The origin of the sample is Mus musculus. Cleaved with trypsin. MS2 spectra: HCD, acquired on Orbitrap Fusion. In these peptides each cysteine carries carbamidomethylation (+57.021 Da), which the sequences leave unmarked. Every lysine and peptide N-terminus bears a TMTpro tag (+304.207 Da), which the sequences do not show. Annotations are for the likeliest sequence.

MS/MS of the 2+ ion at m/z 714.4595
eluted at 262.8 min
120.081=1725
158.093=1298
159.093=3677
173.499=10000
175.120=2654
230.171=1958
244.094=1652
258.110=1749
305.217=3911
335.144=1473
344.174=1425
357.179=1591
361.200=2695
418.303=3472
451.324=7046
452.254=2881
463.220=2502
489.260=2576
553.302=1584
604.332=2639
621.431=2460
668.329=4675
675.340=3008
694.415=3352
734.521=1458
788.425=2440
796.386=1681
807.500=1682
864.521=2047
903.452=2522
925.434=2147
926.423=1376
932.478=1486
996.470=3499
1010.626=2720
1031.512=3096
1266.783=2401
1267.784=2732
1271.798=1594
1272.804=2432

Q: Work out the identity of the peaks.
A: 451.324 y(1) +K, 621.431 y(3) +GL, 734.521 y(4) +L, 1010.626 y(6) +FE, 418.303 b(1) +I, 694.415 b(3) +FE, 807.500 b(4) +L, 864.521 b(5) +G, 120.081 F immonium, 305.217 intact tag

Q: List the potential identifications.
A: IFELGLK
ID confidence: secure

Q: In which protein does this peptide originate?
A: Cleavage stimulation factor subunit 3 (Cstf3, Q99LI7), residues 432 to 438 (other genes whose proteins hold it: 1).